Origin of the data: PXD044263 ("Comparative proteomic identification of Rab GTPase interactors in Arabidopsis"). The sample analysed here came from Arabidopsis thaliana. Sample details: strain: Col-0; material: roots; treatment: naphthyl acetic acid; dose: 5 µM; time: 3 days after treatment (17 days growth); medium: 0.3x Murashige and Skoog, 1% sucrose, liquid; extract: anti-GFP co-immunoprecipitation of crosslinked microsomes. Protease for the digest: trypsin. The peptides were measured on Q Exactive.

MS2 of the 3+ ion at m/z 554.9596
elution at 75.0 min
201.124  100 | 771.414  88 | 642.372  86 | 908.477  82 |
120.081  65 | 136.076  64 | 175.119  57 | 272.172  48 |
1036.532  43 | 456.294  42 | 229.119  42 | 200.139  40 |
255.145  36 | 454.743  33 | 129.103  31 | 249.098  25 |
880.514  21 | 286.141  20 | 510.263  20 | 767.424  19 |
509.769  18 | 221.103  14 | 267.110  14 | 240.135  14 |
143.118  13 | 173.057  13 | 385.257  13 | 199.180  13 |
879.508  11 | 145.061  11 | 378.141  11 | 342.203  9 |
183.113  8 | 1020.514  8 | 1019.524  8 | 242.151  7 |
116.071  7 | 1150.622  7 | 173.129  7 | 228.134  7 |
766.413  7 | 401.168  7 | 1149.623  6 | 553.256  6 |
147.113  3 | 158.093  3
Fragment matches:
a2 145.061
y1-NH3 158.093
b2 173.057
y1 175.119
int LD-CO 201.124
int LD 229.119
int IQ 242.151
int HE-H2O 249.098
y2-NH3 255.145
int HE 267.110
y2 272.172
b3 286.141
int LDI 342.203
y3 385.257
b4 401.168
y7 2+ 454.743
y4 456.294
y8-H2O 2+ 509.769
y8-NH3 2+ 510.263
y5 642.372
y6 771.414
y7 908.477
y8 1036.532
y9 1149.623
y9 isotope 1150.622
Peptide call: DGLDIIQHEWALPR
How sure: 99%
Precursor mass error: +2.7 ppm
Explained intensity: 69%
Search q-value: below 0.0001
Protein's organism: Arabidopsis thaliana
Stretches of unproven order: D1-G2